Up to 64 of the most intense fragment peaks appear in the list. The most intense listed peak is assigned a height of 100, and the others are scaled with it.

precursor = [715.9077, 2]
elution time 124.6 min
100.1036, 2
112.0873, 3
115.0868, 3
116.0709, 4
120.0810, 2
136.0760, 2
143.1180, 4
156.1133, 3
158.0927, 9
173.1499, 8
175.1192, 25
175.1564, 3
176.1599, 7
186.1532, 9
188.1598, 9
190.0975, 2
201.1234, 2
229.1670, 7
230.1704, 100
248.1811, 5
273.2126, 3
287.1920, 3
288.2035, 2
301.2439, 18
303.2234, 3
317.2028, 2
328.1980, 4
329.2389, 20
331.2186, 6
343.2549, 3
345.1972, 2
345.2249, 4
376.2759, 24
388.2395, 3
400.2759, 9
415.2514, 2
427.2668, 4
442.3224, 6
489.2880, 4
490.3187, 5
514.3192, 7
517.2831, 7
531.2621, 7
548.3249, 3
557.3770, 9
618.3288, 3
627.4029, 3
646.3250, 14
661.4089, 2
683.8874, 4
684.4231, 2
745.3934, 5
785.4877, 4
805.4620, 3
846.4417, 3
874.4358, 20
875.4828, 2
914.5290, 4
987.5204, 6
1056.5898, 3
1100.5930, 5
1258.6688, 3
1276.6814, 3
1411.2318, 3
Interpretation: (+229.16)-TGEEVEIVGLR (99%)
PTMs: a TMT 6/10/11-plex tag on the N-terminus; Chemical formula: C59[13C]4H108N15[15N]O21; Calculated mass: 1429.7979 Da; Error: +2.0 ppm; Source protein: Elongation factor Tu (EHUX00137_LOCUS33847, A0A7S3T9E4); Location: 273-283; Residues whose order the peaks leave open: none
Peak identities:
230.1704,tag ion
175.1192,y1
874.4358,b6
646.3250,b4
158.0927,y1-NH3
557.3770,y5
517.2831,b3
987.5204,b7
331.2186,b1
745.3934,b5
1100.5930,y10
328.1980,y3-NH3
785.4877,y7
914.5290,y8
489.2880,a3
427.2668,y4-NH3
345.2249,y3
618.3288,a4
846.4417,a6
112.0873,R-NH3 immonium
303.2234,a1
388.2395,b2
288.2035,y2

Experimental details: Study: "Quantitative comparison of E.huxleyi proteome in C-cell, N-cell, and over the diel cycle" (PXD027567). Sample from Emiliania huxleyi. Quantitative TMT proteomics of whole-cell Emiliania huxleyi proteome over a 24 hour light/dark cycle, and comparing calcifying C-cells with non-calcifying N-cells. The design samples time points across the diel cycle. The protease used was trypsin. Recorded with HCD fragmentation (instrument: Q Exactive HF).